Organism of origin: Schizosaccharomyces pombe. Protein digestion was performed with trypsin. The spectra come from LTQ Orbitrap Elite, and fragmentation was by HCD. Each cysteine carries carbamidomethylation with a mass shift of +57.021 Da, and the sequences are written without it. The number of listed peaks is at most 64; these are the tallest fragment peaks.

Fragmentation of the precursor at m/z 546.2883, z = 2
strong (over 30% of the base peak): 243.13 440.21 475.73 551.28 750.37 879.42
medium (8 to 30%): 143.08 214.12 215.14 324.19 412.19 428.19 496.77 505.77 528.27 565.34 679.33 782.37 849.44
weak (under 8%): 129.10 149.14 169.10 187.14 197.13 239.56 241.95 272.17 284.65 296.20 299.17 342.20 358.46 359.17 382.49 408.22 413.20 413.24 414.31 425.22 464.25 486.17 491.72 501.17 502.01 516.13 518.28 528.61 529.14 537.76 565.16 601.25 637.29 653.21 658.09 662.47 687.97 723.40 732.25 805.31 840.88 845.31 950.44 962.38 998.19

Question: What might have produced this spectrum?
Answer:
* ELVAQSTTSR | 99%

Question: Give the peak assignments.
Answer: a2 = 215.14; b2 = 243.13; internal-VAQ = 299.17; b3-H2O = 324.19; b3 = 342.20; b4 = 413.24; y8++ = 425.22; y4 = 464.25; y5 = 551.28; y6 = 679.33; y7 = 750.37; y8 = 849.44

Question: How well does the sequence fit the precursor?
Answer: That is an error of +0.2 ppm, since the calculated m/z is 546.2882.

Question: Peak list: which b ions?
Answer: b2, b3 and b4.